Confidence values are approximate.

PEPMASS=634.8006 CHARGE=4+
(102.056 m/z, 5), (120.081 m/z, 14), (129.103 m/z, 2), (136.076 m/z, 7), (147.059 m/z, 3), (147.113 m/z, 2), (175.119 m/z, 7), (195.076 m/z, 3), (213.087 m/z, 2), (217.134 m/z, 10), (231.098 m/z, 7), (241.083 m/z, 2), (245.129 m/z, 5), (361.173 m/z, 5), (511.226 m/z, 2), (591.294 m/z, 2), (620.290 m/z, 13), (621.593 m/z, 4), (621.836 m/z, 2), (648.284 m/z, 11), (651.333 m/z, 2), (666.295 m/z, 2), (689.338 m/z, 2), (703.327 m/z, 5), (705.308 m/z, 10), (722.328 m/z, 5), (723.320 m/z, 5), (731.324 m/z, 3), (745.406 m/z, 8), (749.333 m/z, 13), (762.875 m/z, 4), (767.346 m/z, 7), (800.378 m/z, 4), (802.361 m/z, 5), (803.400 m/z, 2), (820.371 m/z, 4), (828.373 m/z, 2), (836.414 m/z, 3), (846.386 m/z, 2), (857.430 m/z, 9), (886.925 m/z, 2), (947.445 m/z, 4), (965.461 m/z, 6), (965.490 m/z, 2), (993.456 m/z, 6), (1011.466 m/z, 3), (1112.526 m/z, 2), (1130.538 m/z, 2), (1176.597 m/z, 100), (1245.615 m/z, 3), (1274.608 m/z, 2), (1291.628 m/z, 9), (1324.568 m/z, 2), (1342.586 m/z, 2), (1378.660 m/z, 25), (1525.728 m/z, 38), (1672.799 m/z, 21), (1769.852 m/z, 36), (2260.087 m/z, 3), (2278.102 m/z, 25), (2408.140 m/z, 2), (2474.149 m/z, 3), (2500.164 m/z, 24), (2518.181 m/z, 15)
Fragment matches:
mz,ion
175.119,y1
857.430,y6
1176.597,y8
1291.628,y9
1378.660,y10
1525.728,y11
1672.799,y12
1769.852,y13
2278.102,y18
666.295,b6
767.346,b7
1011.466,b9
1274.608,y9-NH3
2260.087,y18-H2O
241.083,b2-H2O
511.226,b5-H2O
648.284,b6-H2O
749.333,b7-H2O
846.386,b8-H2O
993.456,b9-H2O
1342.586,b12-H2O
102.056,a1
231.098,a2
217.134,int PF-CO
245.129,int PF
120.081,imm(F)
136.076,imm(Y)
Assignment: EEGGRHTPFFSN[Deamidated]YRPQFYFR 75%; or EEGGRHTPFFSNYRPQFYFR at M+1 20%
The extra dalton could be deamidation or an isotope peak.
Source protein: Elongation factor Tu (tuf, P33166)
Location: 317-336

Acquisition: Sample species: Bacillus subtilis subsp. subtilis str. 168. Sample conditions: strain: 168. Proteins were digested with trypsin. Data were collected on Q Exactive.